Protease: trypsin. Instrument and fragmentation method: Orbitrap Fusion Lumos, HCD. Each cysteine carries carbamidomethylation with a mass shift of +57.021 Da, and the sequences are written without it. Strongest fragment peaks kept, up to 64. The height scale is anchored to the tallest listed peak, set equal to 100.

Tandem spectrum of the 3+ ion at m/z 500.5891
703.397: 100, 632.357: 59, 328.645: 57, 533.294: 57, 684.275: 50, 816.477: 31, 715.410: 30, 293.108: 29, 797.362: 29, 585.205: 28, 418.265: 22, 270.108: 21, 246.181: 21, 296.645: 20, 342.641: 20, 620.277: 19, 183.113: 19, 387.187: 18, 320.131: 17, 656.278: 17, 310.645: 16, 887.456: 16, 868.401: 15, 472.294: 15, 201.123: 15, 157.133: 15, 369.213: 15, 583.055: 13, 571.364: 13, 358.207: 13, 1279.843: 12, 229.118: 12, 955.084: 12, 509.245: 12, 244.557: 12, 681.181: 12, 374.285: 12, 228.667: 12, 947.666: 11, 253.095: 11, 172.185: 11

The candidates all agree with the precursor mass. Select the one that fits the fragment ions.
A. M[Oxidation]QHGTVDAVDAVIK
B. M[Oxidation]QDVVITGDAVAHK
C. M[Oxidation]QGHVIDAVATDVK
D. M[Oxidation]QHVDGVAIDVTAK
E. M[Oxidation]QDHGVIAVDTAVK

The answer is E. How many b and y ions does each candidate match? 0 for A, 0 for B, 6 for C, 5 for D and 12 for E.

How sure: confident
Fragment matches: 703.397 = y(7), 632.357 = y(6), 533.294 = y(5), 684.275 = b(6), 816.477 = y(8), 293.108 = b(5)++, 797.362 = b(7), 585.205 = b(5), 418.265 = y(4), 246.181 = y(2), 342.641 = b(6)++, 620.277 = b(6)-CH4SO, 387.187 = int AVDT, 656.278 = a(6), 868.401 = b(8), 201.123 = y(4)-NH3++, 253.095 = int DH